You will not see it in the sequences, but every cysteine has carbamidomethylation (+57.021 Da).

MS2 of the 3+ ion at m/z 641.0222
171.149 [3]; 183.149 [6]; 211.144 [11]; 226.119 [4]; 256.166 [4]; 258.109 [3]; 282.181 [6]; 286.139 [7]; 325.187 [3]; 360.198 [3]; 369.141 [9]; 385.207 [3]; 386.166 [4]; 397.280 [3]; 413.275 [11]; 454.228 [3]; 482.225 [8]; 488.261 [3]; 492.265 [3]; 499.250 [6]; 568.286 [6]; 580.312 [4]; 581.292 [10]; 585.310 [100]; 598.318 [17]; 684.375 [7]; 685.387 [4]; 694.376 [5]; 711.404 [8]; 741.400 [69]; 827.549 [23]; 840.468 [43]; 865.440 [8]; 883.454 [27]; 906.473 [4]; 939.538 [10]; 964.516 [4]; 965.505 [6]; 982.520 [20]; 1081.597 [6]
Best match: QEQIVLGDVVVGVPQQGR
How sure: near certain
Mass error: +1.0 ppm; Matched intensity: 84%; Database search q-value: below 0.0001; Protein's organism: Sordaria macrospora; Neutral mass: 1920.045 Da
Fragment ions:
int. PQ	226.119
int. VVG	256.166
b2	258.109
int. LGD	286.139
int. VPQ	325.187
y3	360.198
b3-NH3	369.141
int. VLGD	385.207
b3	386.166
b4-NH3	482.225
y4	488.261
b4	499.250
y5-NH3	568.286
b5-H2O	580.312
b5-NH3	581.292
y5	585.310
b5	598.318
y6	684.375
b6-NH3	694.376
b6	711.404
y7	741.400
y8	840.468
b8-H2O	865.440
b8	883.454
y9	939.538
b9-H2O	964.516
b9-NH3	965.505
b9	982.520
b10	1081.597

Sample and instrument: This sample is of Sordaria macrospora origin. Experimental condition: strain: R19027 (wild type); genotype: wild type; genome: PRJNA391581; material: mycelium; time: 7 days; medium: BMM liquid medium; method: trypsin digestion, pH 8. Digested with trypsin.